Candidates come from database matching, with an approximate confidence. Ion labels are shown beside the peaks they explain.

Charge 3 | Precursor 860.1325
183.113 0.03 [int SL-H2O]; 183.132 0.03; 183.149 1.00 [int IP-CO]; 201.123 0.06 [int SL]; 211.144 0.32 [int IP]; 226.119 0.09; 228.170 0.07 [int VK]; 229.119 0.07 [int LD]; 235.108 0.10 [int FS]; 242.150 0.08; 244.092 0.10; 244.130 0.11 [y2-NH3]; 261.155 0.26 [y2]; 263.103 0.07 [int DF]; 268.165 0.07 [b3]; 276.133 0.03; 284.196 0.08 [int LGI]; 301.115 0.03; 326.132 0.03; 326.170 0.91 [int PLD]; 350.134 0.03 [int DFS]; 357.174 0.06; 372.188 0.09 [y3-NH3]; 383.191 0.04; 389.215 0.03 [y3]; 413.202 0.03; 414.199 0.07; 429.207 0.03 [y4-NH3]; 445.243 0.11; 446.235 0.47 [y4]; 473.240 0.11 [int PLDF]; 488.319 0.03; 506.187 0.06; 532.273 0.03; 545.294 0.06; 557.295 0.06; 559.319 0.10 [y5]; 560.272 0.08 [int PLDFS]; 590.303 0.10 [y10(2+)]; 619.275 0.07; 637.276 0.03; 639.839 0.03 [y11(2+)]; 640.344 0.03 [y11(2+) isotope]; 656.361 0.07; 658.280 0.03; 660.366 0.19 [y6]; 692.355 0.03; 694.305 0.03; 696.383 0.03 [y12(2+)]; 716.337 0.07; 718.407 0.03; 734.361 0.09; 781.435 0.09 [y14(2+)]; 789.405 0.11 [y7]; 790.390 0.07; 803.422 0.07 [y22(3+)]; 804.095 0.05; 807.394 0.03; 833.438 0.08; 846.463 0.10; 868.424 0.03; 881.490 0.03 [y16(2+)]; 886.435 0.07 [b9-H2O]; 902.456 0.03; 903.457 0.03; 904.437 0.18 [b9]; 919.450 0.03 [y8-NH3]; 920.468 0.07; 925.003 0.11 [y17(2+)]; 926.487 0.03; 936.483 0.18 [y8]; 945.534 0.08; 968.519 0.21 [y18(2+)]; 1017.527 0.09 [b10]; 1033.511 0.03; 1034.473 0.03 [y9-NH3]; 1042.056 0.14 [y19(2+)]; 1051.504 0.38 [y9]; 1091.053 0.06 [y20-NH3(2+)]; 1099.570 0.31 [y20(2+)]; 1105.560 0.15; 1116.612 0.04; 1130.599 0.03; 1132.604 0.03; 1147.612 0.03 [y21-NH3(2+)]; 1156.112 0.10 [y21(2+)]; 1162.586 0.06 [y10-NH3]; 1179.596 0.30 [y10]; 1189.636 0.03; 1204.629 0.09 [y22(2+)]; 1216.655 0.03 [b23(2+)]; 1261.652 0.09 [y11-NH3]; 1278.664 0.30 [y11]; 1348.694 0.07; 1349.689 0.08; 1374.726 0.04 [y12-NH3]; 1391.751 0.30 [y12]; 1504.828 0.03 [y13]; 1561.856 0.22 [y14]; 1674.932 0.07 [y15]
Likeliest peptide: GIPLDFSSSLGIIVKDFETIGQNK
Confidence: 99%
Mods: none
Elemental formula: C117H188N28O37
Monoisotopic mass: 2577.3690 Da
Mass error: +2.6 ppm
Share of listed intensity explained: 77%
Bonds covered: 22 of 23
Protein match: Myoferlin (MYOF, Q9NZM1)
Position in protein: 56-79
Taxon: Homo sapiens
Measured neutral mass: 2577.376 Da
Residues whose order the peaks leave open: G1-I2

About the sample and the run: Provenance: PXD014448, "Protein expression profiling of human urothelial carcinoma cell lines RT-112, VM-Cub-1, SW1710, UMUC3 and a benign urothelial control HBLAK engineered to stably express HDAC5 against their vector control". The sample material stems from Homo sapiens. Conditions of this sample: strain: VM-CUB-1; material: cultured cells; genotype: HDAC5 overexpression (lentiviral); health: urothelial carcinoma; medium: DMEM GlutaMAX with 10% fetal calf serum. Digestion enzyme: trypsin. Mass spectrometer Q Exactive, fragmentation HCD.